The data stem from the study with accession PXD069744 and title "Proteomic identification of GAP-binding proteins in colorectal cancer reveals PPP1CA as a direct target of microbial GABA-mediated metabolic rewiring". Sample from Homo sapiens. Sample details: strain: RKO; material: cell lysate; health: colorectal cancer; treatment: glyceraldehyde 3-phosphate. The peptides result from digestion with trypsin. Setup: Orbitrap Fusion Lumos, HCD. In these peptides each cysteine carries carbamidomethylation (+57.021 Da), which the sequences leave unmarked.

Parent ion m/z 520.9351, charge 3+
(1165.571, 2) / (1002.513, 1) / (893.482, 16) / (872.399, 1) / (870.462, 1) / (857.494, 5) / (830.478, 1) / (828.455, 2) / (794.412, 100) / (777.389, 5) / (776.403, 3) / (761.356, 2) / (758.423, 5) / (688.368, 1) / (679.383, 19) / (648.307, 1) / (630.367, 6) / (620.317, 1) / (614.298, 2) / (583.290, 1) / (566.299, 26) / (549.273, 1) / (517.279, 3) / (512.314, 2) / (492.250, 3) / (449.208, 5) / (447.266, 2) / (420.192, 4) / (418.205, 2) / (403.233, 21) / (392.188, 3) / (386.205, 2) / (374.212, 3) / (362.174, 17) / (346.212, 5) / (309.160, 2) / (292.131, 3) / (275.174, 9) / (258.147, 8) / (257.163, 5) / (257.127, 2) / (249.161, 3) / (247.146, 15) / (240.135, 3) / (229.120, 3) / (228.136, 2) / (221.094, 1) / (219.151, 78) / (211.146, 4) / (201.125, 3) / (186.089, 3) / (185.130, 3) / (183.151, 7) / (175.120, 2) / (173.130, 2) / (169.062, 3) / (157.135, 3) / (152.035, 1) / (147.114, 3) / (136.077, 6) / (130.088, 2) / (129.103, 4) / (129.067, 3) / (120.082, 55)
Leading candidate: GQPIYIQFSNHKE (favoured, 75%) / anything else (outside chance, 25%)
Observed mass: 1559.783 Da
Fragment annotation: 120.082 is Imm-F | 258.147 is y2-18 | 136.077 is Imm-Y | 169.062 is b2-17 | 186.089 is b2 | 1165.571 is y9 | 761.356 is y6 | 614.298 is y5 | 688.368 is y11^2 | 1002.513 is y8 | 872.399 is y7-17 | 583.290 is y9^2